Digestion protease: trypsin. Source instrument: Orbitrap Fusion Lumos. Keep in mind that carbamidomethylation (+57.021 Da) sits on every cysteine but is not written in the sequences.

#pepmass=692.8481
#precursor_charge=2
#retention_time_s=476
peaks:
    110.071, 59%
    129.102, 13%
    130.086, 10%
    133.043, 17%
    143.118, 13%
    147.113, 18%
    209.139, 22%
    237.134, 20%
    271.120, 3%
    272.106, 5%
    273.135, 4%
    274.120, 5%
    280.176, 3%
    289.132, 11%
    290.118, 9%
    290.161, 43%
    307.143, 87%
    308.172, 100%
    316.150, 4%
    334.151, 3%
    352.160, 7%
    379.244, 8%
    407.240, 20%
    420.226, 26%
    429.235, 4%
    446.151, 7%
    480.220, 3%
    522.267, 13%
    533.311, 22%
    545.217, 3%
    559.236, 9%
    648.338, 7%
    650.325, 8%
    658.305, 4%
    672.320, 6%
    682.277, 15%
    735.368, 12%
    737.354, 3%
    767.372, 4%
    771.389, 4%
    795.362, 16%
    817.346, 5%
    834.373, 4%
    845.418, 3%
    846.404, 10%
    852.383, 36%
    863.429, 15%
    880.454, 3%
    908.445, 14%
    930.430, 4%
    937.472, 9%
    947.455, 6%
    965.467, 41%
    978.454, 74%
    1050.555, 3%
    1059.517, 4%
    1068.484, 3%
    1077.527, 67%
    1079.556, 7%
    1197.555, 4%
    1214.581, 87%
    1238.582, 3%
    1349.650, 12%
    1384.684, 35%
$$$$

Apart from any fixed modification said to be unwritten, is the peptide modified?
No modification to report.

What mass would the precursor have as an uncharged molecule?
Computed: 1383.682 Da. Method: (m/z − 1.00728) × 2.

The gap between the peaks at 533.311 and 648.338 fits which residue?
gap=115.027; residue=aspartate (D); residue mass=115.027

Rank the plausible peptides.
GIHVDQSDLLCK
Confidence in the match: 99%
Not ruled out: nothing close

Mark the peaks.
147.113 -> y(1) +K, 307.143 -> y(2) +C, 420.226 -> y(3) +L, 533.311 -> y(4) +L, 648.338 -> y(5) +D, 735.368 -> y(6) +S, 863.429 -> y(7) +Q, 978.454 -> y(8) +D, 1077.527 -> y(9) +V, 1214.581 -> y(10) +H, 308.172 -> b(3) +GIH, 407.240 -> b(4) +V, 522.267 -> b(5) +D, 650.325 -> b(6) +Q, 737.354 -> b(7) +S, 852.383 -> b(8) +D, 965.467 -> b(9) +L, 1238.582 -> b(11) +LC, 129.102 -> y(1)-H2O, 130.086 -> y(1)-NH3, 289.132 -> y(2)-H2O, 290.118 -> y(2)-NH3, 845.418 -> y(7)-H2O, 846.404 -> y(7)-NH3, 1059.517 -> y(9)-H2O, 1197.555 -> y(10)-NH3, 290.161 -> b(3)-H2O, 834.373 -> b(8)-H2O, 947.455 -> b(9)-H2O, 143.118 -> a(2), 280.176 -> a(3), 379.244 -> a(4), 937.472 -> a(9), 1384.684 -> prec, 209.139 -> int. HV-CO, 237.134 -> int. HV, 274.120 -> int. LC, 316.150 -> int. SDL, 352.160 -> int. HVD, 429.235 -> int. SDLL, 446.151 -> int. DQSD, 480.220 -> int. HVDQ, 110.071 -> imm H, 133.043 -> imm C(cam)

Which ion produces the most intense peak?
It is b(3) at m/z 308.172: the first 3 residues (GIH), charge 1+.

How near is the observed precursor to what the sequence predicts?
With a calculated m/z of 692.8481, the error comes to 0.0 ppm.

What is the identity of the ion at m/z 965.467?
Assignment for m/z 965.467: b(9), i.e. the first 9 residues (GIHVDQSDL), charge 1+.

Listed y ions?
y1, y2, y3, y4, y5, y6, y7, y8, y9 and y10.